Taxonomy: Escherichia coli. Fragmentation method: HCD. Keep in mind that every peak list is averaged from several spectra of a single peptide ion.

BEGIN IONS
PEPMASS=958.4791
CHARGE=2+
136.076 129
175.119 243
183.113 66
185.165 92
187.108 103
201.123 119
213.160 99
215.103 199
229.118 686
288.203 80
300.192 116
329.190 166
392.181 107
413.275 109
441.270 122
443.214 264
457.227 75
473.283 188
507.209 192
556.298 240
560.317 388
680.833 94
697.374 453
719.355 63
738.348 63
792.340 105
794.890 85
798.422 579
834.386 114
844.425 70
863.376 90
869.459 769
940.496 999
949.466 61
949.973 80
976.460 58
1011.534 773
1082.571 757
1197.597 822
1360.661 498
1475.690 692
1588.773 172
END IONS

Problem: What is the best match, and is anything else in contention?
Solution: IDVLDYDAAAATHSGQIR (confidence 99%)

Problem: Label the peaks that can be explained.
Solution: {"136.076": "immonium Y", "175.119": "y1", "185.165": "int(VL-CO)", "187.108": "int(DV-CO)", "201.123": "a2", "213.160": "int(VL)", "215.103": "int(DV)", "229.118": "b2", "288.203": "y2", "300.192": "a3", "392.181": "int(LDY)", "413.275": "a4", "441.270": "b4", "443.214": "int(DVLD)", "473.283": "y4", "507.209": "int(LDYD)", "556.298": "b5", "560.317": "y5", "680.833": "y13 2+", "697.374": "y6", "719.355": "b6", "738.348": "y14 2+", "794.890": "y15 2+", "798.422": "y7", "834.386": "b7", "844.425": "y16 2+", "869.459": "y8", "940.496": "y9", "949.466": "prec-H2O 2+", "949.973": "prec-NH3 2+", "976.460": "b9", "1011.534": "y10", "1082.571": "y11", "1197.597": "y12", "1360.661": "y13", "1475.690": "y14", "1588.773": "y15"}

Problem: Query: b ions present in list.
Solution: b2, b4, b5, b6, b7 and b9.